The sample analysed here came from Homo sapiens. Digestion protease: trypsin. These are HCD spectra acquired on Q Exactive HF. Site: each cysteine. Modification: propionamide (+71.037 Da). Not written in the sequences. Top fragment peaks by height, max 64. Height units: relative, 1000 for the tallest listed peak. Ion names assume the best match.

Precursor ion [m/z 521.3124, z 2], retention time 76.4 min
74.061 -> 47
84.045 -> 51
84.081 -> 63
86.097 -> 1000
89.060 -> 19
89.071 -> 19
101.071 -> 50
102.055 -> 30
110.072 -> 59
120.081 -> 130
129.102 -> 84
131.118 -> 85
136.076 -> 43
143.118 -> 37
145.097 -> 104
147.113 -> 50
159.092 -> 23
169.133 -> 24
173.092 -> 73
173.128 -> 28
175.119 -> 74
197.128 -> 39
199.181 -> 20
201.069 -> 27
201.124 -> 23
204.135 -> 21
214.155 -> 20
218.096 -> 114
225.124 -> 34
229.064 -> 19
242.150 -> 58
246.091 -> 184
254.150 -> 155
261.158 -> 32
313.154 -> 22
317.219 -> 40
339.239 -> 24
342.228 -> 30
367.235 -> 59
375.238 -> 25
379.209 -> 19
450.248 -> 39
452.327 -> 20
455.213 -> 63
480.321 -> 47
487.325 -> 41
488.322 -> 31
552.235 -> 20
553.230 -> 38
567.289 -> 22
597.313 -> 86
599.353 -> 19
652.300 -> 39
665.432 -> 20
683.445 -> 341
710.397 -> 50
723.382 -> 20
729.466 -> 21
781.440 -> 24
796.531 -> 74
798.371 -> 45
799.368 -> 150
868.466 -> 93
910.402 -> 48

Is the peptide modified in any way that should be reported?
None to report.

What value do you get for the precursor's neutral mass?
With 1.00728 as the proton mass, (m/z − 1.00728) × 2 = 1040.610 Da.

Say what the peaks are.
147.11 = y1 | 204.14 = y2 | 317.22 = y3 | 487.33 = y5 | 683.45 = y7 | 342.23 = y7 2+ | 796.53 = y8 | 246.09 = b2 | 129.10 = y1-H2O | 218.10 = a2 | 169.13 = internal PV-CO | 197.13 = internal PV | 254.15 = internal PVG | 367.24 = internal IPVG | 480.32 = internal PVGLL | 84.08 = Imm-K-NH3 | 86.10 = Imm-L/I

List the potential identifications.
ACIPVGLLGK
Estimated probability: 0.99

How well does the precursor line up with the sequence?
The calculated m/z is 521.3099, so the error is +4.8 ppm.

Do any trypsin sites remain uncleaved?
None present.

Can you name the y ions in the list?
y1, y2, y3, y5, y7 and y8.